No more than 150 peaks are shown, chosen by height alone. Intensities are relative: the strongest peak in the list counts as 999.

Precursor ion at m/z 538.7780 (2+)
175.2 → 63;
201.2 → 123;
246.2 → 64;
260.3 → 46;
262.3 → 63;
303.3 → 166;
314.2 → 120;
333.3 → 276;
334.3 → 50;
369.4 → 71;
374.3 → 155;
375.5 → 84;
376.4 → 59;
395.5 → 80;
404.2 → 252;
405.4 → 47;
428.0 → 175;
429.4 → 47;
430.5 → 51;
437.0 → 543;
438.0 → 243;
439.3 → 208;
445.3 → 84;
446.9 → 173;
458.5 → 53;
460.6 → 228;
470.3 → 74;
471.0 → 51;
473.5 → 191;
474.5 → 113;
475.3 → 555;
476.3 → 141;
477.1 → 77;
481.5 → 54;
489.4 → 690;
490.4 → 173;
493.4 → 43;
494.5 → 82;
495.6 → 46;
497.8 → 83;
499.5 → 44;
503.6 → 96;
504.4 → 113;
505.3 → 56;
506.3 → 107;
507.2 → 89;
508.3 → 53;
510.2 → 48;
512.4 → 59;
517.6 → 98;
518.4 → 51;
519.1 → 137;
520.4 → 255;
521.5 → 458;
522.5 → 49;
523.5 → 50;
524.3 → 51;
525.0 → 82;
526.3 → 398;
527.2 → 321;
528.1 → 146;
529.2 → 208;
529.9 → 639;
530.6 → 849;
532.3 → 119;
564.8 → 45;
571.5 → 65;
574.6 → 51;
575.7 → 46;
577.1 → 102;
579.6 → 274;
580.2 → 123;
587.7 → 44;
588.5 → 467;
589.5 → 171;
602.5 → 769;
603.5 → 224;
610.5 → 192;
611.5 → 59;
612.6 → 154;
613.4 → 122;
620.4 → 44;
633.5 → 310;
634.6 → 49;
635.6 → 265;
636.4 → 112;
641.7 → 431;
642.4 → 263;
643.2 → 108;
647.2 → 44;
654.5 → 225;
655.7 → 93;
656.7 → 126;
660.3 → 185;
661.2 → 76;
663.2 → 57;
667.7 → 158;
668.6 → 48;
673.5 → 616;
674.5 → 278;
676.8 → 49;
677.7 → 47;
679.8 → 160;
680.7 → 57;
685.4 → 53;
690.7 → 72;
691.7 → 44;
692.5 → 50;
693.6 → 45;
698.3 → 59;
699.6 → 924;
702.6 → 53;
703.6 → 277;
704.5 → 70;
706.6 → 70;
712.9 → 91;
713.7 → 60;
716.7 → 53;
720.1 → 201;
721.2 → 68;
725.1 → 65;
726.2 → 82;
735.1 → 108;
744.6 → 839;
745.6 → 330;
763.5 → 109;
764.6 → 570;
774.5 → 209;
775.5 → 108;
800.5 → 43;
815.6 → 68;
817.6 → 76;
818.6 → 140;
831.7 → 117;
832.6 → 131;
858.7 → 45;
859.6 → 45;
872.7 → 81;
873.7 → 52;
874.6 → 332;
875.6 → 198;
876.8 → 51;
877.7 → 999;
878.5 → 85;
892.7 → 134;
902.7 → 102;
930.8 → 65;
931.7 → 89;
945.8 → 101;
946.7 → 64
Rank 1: GFQAALDAGAR - almost certain
Modified residues: none | Elemental formula: C46H73N15O15 | Calculated monoisotopic mass: 1075.5411 Da | Explained intensity: 32% | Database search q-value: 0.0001 | Measured neutral mass: 1075.541 Da
Peak assignments: y1 (175.2) | y3 (303.3) | b3 (333.3) | y4 (374.3) | b4 (404.2) | b4 iso1 (405.4) | y9++ (437.0) | b5 (475.3) | b5 iso1 (476.3) | y5 (489.4) | y5 iso1 (490.4) | prec-H2O++ (529.9) | b6-NH3 (571.5) | b6 (588.5) | b6 iso1 (589.5) | y6 (602.5) | y6 iso1 (603.5) | y7 (673.5) | y7 iso1 (674.5) | b7-H2O (685.4) | y8 (744.6) | y8 iso1 (745.6) | b8 (774.5) | b8 iso1 (775.5) | y9 (872.7) | y9 iso1 (873.7) | b10 (902.7)

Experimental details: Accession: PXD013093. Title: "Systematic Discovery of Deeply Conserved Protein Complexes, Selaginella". Sample origin: Selaginella moellendorffii. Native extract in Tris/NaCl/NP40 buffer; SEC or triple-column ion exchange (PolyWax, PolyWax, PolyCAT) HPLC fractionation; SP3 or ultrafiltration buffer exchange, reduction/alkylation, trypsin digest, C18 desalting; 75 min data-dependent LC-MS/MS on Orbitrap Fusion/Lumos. Sample conditions: run type: fraction series; material: green tissue; extract: native protein extract, size exclusion chromatography; fraction: SEC fraction 26. Digested with trypsin. The measurements were made on Orbitrap Fusion Lumos. Expect fragment mass errors of up to 0.5 m/z.